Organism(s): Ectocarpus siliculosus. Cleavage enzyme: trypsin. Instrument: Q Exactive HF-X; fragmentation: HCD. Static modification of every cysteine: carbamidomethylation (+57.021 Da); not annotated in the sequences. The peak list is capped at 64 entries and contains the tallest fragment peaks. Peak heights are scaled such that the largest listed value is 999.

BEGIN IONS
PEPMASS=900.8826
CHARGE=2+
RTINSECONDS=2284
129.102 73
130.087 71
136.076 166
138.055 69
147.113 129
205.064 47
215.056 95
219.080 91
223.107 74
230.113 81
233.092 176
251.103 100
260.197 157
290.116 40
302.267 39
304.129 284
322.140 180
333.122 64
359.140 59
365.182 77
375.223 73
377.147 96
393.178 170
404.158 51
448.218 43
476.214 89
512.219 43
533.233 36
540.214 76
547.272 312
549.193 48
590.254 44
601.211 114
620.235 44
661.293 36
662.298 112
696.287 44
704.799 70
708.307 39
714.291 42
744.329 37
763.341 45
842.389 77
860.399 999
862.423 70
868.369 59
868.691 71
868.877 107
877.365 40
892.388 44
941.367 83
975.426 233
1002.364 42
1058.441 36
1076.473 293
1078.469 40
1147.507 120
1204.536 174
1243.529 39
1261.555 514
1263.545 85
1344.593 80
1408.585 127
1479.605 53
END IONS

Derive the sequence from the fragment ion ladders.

The 2+ precursor ion, m/z 900.8826, has neutral mass 1799.751 Da.

Here is the y series, read from the C-terminus and starting from water plus a proton (19.018):
y1 147.113: +128.095 = K
y2 260.197: +113.084 = L/I
y3 375.223: +115.026 = D
y5 547.272: +172.049 = a gap (could be D + G, in either order)
y6 662.298: +115.026 = D
y7 763.341: +101.043 = T
y8 860.399: +97.058 = P
y9 975.426: +115.027 = D
y10 1076.473: +101.047 = T
y11 1147.507: +71.034 = A
y12 1204.536: +57.029 = G
y13 1261.555: +57.019 = G
y14 1408.585: +147.030 = M(+15.99)
Spacing between the final y ion and MH+: 392.17 = a stretch of undetermined residues

From the N-terminus, the b series, with one proton (1.007) as its origin:
b2 251.103: +250.096 = a gap (could be S + Y, in either order)
b3 322.140: +71.037 = A
b4 393.178: +71.038 = A
b5 540.214: +147.036 = M(+15.99)
b 941.367: +401.153 = a stretch of undetermined residues

Sequence with mass gaps: [250.096 Da]AAM(+15.99)GGATDPTD[172.049 Da]DLK. Mass does not tell L from I, so L stands for either.

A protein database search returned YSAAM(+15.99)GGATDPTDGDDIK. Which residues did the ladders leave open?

Gap 250.096 -> YS (250.095)
Gap 172.049 -> GD (172.048)
Peptide mass: 1799.752 Da (calculated).

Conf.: near certain
Ions assigned: y1-H2O (129.102) | y1-NH3 (130.087) | imm. Y (136.076) | y1 (147.113) | int. M(+15.99)G (205.064) | int. AM(+15.99) (219.080) | a2 (223.107) | int. SAA (230.113) | b2-H2O (233.092) | b2 (251.103) | y2 (260.197) | int. AAM(+15.99) (290.116) | b3-H2O (304.129) | b3 (322.140) | int. AM(+15.99)GG (333.122) | a4 (365.182) | y3 (375.223) | int. SAAM(+15.99) (377.147) | b4 (393.178) | b5-CH4SO (476.214) | a5 (512.219) | b6-CH4SO (533.233) | b5 (540.214) | y5 (547.272) | b7-CH4SO (590.254) | int. PTDGDD (601.211) | b8-CH4SO (661.293) | y6 (662.298) | y14-NH3++ (696.287) | y14++ (704.799) | y7 (763.341) | y8-H2O (842.389) | y8 (860.399) | b10-CH4SO (877.365) | b10 (941.367) | y9 (975.426) | y10 (1076.473) | y11 (1147.507) | y12 (1204.536) | y13 (1261.555) | y14-CH4SO (1344.593) | y14 (1408.585)